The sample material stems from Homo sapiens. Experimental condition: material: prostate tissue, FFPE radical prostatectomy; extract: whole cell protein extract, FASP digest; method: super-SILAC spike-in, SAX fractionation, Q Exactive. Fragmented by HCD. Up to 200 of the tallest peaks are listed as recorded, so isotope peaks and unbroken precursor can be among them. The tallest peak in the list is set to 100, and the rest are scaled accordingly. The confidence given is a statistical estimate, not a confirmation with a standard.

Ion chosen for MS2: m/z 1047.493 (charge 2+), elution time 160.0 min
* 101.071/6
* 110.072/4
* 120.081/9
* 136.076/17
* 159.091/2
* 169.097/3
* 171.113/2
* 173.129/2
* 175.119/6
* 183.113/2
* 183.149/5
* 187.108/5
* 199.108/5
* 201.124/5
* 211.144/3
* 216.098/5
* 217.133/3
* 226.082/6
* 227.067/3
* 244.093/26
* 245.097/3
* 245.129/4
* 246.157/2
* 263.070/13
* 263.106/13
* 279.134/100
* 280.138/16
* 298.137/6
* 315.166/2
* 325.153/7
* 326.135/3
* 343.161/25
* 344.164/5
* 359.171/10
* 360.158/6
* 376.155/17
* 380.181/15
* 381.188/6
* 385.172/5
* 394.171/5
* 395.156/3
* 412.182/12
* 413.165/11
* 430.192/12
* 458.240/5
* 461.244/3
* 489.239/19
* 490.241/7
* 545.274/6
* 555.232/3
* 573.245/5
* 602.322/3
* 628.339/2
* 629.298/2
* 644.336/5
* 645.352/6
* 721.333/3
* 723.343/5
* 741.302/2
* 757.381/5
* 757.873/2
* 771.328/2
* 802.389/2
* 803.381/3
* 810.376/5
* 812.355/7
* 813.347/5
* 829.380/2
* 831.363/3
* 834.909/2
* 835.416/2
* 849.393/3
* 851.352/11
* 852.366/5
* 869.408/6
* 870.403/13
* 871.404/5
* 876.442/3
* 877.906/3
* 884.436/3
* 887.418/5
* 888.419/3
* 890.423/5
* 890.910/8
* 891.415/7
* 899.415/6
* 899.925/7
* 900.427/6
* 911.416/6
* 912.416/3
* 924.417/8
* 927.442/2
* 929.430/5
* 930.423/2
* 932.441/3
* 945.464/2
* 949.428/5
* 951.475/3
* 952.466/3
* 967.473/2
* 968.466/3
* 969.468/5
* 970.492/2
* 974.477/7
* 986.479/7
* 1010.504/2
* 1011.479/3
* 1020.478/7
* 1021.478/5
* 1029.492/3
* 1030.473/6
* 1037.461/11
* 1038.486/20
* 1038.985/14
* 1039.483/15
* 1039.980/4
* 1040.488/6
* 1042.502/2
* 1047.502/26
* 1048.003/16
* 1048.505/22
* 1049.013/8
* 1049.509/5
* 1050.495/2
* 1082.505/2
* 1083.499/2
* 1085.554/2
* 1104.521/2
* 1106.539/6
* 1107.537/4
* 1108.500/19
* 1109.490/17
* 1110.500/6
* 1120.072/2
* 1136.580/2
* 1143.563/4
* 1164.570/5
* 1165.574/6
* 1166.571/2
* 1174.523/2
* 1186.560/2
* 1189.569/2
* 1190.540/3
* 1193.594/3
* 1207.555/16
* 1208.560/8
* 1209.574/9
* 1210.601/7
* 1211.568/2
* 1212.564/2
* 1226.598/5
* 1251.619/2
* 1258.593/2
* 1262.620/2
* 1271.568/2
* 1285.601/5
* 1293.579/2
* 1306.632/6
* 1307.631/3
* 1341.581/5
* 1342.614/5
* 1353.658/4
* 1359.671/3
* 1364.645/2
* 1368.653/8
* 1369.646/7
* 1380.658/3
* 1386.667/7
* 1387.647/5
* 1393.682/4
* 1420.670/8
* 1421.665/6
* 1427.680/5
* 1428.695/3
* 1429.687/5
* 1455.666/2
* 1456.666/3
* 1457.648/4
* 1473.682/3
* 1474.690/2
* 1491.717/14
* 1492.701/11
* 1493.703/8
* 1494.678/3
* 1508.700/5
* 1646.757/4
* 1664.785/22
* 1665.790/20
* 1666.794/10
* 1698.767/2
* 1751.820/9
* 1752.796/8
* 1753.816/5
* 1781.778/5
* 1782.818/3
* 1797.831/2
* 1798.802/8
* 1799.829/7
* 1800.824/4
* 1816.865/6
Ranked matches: {"QDVSPFNVVAWHGNYTPY": 0.99}
Explained intensity: 48% | Backbone bonds with an ion: 12 of 17 | From protein: Homogentisate 1,2-dioxygenase (HGD, Q93099) | Residues: 258-275 | Observed mass: 2092.971 Da
Peak labels:
- 279.13: y(2)
- 244.09: b(2)
- 343.16: b(3)
- 1664.79: y(14)
- 1665.79: y(14) isotope
- 1038.49: prec-H2O++
- 1108.50: y(9)
- 136.08: Y immonium
- 280.14: y(2) isotope
- 1207.56: y(10)
- 1039.48: prec-H2O++ 2nd isotope
- 380.18: y(3)
- 1038.99: prec-H2O++ isotope
- 870.40: b(8)-NH3
- 412.18: b(4)-H2O
- 430.19: b(4)
- 1037.46: y(8)
- 851.35: y(7)
- 413.17: b(4)-NH3
- 1666.79: y(14) 2nd isotope
- 359.17: internal PFN
- 1751.82: y(15)
- 120.08: F immonium
- 1208.56: y(10) isotope
- 1420.67: y(12)
- 1798.80: b(16)-NH3
- 899.93: b(16)-H2O++ isotope
- 986.48: b(9)
- 325.15: b(3)-H2O
- 1421.67: y(12) isotope
- 226.08: b(2)-H2O
- 101.07: a(1)
- 1306.63: y(11)
- 900.43: b(16)-H2O++ 2nd isotope
- 899.42: b(16)-H2O++
- 869.41: b(8)-H2O
- 344.16: b(3) isotope
- 216.10: a(2)
- 969.47: b(9)-NH3
- 887.42: b(8)
- 458.24: internal PFNV
- 1226.60: b(11)-NH3
- 187.11: internal VS
- 199.11: internal TP
- 871.40: b(8)-NH3 isotope
- 1039.98: prec-H2O++ 3rd isotope
- 245.13: internal PF
- 1646.76: y(14)-H2O
- 110.07: H immonium
- 169.10: internal VS-H2O
- 1190.54: y(10)-NH3
- 245.10: b(2) isotope
- 968.47: b(9)-H2O
- 888.42: b(8) isotope
- 227.07: b(2)-NH3
- 849.39: b(15)-NH3++
- 217.13: internal PF-CO
- 1307.63: y(11) isotope
- 1380.66: b(12)
- 326.14: b(3)-NH3
- 771.33: b(7)-NH3
- 1797.83: b(16)-H2O
- 159.09: W immonium
- 315.17: a(3)
- 171.11: internal VA